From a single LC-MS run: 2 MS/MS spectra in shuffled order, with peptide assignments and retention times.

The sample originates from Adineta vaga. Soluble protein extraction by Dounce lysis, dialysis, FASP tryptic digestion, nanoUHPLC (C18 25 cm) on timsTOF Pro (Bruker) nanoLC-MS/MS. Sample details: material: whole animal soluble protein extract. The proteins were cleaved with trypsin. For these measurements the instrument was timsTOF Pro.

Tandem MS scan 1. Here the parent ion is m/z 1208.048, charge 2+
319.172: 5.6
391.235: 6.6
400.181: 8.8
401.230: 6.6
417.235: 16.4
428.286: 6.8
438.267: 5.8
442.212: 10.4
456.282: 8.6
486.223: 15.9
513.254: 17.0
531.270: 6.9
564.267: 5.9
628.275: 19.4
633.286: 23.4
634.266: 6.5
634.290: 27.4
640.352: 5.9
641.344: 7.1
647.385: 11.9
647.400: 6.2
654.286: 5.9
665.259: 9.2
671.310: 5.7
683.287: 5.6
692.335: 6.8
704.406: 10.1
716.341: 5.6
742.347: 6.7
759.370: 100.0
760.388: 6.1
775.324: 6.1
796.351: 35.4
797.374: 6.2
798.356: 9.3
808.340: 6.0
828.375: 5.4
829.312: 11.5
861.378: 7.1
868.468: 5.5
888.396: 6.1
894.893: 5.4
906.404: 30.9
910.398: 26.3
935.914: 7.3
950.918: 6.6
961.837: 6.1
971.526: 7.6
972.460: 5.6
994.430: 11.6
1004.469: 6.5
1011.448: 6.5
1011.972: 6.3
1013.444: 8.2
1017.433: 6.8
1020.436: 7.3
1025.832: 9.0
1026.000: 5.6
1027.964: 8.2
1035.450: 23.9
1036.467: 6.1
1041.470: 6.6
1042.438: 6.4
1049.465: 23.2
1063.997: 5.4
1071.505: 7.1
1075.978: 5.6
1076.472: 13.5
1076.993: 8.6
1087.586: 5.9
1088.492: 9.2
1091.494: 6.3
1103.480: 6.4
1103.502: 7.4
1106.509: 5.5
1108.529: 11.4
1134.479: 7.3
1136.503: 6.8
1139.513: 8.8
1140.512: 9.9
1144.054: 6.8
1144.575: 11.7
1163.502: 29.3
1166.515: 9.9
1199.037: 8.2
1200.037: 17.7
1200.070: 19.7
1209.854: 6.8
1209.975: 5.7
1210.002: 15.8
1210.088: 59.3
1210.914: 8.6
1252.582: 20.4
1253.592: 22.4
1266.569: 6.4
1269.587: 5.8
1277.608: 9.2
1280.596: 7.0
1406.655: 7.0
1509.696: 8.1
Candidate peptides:
1. DIEQFYNTQIQEM(ox)PMNVADL (high)
Peaks accounted for:
- 400.181: internal-NVAD
- 417.235: y4
- 442.212: internal-PMNV
- 486.223: b4
- 531.270: y5
- 628.275: internal-PMNVAD
- 633.286: b5
- 742.347: y7-17
- 759.370: y7
- 796.351: b6
- 888.396: y8-18
- 906.404: y8
- 910.398: b7
- 994.430: b8-17
- 1011.448: b8
- 1017.433: y9-18
- 1035.450: y9
- 1139.513: b9
- 1140.512: b9+i
- 1163.502: y10
- 1199.037: prec-18^2
- 1252.582: b10
- 1253.592: b10+i
- 1509.696: b12
Retention time: 92.1 min

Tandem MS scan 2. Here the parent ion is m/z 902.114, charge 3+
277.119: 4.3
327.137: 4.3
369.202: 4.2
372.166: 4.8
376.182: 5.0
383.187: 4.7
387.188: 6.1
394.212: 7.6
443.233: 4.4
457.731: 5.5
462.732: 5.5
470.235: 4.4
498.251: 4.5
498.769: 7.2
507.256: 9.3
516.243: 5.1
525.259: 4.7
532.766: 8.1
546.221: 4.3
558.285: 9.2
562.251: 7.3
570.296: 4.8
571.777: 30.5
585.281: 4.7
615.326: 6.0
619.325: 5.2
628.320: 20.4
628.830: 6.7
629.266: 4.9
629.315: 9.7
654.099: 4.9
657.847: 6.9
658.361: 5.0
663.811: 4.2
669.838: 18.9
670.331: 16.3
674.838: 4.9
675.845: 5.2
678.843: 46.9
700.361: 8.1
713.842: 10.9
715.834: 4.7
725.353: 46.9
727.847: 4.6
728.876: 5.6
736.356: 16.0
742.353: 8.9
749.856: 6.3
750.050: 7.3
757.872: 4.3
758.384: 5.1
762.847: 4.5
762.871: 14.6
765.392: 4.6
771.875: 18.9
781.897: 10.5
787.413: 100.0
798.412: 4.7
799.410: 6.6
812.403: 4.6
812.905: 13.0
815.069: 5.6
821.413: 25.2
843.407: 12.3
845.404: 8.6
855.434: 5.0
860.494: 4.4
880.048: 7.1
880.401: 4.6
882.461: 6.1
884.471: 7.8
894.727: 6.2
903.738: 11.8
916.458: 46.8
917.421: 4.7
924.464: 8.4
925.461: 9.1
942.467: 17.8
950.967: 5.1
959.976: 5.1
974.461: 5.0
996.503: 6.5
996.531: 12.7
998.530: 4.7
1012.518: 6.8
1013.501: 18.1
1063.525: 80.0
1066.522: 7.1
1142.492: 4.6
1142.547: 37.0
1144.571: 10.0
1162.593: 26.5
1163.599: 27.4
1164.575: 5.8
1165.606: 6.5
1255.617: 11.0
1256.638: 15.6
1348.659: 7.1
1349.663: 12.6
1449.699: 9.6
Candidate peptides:
1. AYHEQLTVAEITN(deam)AVFEPANQMVK (high)
Peaks accounted for:
- 277.119: internal-FE
- 372.166: b3
- 387.188: internal-TN(deam)AV
- 394.212: y7^2
- 462.732: b8-18^2
- 498.251: b9-18^2
- 507.256: b9^2
- 571.777: b10^2
- 619.325: y5
- 628.320: b11^2
- 629.266: b5
- 669.838: b12-18^2
- 670.331: b12-17^2
- 674.838: y12^2
- 678.843: b12^2
- 725.353: y13^2
- 727.847: b13-17^2
- 736.356: b13^2
- 742.353: b6
- 762.871: b14-18^2
- 771.875: b14^2
- 781.897: y14^2
- 787.413: y7
- 812.403: b15-18^2
- 812.905: b15-17^2
- 821.413: b15^2
- 843.407: b7
- 916.458: y8
- 924.464: b8-18
- 925.461: b8-18+i
- 942.467: b8
- 1013.501: b9
- 1063.525: y9
- 1142.547: b10
- 1144.571: y10-18
- 1162.593: y10
- 1163.599: y10+i
- 1348.659: y12
- 1449.699: y13
Retention time: 71.6 min